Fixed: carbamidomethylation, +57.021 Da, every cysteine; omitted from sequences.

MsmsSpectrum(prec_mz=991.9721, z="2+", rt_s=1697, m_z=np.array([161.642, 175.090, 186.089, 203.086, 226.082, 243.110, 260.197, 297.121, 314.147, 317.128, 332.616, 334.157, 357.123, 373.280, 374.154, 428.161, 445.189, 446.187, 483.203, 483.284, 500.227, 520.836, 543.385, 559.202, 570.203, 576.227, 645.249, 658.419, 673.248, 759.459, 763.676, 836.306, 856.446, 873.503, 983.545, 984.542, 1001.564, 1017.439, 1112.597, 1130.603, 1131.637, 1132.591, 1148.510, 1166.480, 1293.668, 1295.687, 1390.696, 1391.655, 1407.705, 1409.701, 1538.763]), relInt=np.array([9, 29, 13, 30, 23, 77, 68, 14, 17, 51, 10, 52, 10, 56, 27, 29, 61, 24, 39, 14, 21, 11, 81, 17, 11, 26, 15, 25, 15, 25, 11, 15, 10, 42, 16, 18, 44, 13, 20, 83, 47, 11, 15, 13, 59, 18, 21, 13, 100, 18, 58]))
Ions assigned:
- 175.090: a2
- 186.089: int AN
- 203.086: b2
- 243.110: int NQ
- 260.197: y2
- 314.147: int ANQ
- 317.128: b3
- 373.280: y3
- 428.161: b4-NH3
- 445.189: b4
- 543.385: y5
- 559.202: b5-NH3
- 576.227: b5
- 658.419: y6
- 673.248: b6-NH3
- 759.459: y7
- 836.306: b7-NH3
- 873.503: y8
- 983.545: y9-H2O
- 984.542: y9-NH3
- 1001.564: y9
- 1112.597: y10-H2O
- 1130.603: y10
- 1293.668: y11
- 1390.696: y12-NH3
- 1407.705: y12
- 1538.763: y13
Potential peptides:
1. MANQMNYEQNTDGIIIK (confidence 99%)
Chemical formula: C83H135N23O29S2
Calculated monoisotopic mass: 1981.9237 Da
Mass error: +3.0 ppm
Intensity explained: 71%
Backbone bonds with an ion: 13 of 16
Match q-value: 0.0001
Neutral mass: 1981.930 Da

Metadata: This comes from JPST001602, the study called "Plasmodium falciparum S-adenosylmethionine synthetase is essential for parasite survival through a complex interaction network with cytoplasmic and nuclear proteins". Experimental condition: organism: Plasmodium falciparum; strain: NF54; extract: streptavidin pull-down of biotinylated proteins; method: nanoLC-MS/MS Orbitrap Exploris 480 DDA positive mode. Digestion: trypsin. Fragmented using HCD.